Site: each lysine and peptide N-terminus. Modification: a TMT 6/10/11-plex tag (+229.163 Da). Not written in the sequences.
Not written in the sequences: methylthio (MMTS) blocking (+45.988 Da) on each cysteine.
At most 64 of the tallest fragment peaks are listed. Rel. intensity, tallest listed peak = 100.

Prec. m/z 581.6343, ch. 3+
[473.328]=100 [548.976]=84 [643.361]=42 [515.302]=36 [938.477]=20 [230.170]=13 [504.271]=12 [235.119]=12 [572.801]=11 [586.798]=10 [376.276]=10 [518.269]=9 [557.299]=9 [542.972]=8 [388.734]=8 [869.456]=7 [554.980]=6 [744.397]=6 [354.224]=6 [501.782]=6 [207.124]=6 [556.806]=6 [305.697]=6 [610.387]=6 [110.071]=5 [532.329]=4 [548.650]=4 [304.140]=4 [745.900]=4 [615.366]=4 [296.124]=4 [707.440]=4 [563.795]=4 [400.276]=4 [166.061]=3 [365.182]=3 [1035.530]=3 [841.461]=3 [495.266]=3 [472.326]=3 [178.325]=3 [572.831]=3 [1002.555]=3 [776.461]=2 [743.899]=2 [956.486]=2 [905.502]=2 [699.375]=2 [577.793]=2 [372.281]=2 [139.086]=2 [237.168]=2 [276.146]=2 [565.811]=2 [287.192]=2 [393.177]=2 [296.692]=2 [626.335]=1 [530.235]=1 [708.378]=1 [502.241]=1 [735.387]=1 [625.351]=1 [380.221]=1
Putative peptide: GLDQPES(+79.97)PHPK
Match probability: 99%
Modifications: phosphorylation on S7 | Calculated monoisotopic mass: 1741.8806 Da | Precursor error: +0.3 ppm | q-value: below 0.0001 | Stretches of unproven order: none
Peaks accounted for: 110.071 [immonium H]; 207.124 [internal PH-CO]; 230.170 [tag ion]; 235.119 [internal PH]; 237.168 [y2++]; 287.192 [b1+]; 305.697 [y3++]; 354.224 [y4++]; 372.281 [a2+]; 376.276 [y1+]; 388.734 [y5-H3PO4++]; 400.276 [b2+]; 473.328 [y2+]; 501.782 [y7-H3PO4++]; 502.241 [y6++]; 515.302 [b3+]; 548.976 [parent-H3PO4+++]; 565.811 [y8-H3PO4++]; 586.798 [b9-H3PO4++]; 610.387 [y3+]; 615.366 [a4+]; 625.351 [b4-H2O+]; 626.335 [b4-NH3+]; 643.361 [b4+]; 707.440 [y4+]; 776.461 [y5-H3PO4+]; 841.461 [a6+]; 869.456 [b6+]; 905.502 [y6-H3PO4+]; 938.477 [b7-H3PO4+]; 1002.555 [y7-H3PO4+]; 1035.530 [b8-H3PO4+]

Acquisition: Source species: Mus musculus. Experimental condition: strain: C57BL/6J; material: quadriceps muscle; extract: TiO2 phosphopeptide enrichment (acetyl-lysine flow-through); sex: male; mixed groups: young, aged, aged + Corylin, pooled reference. Protease for the digest: trypsin. For these measurements the instrument was Orbitrap Fusion Lumos.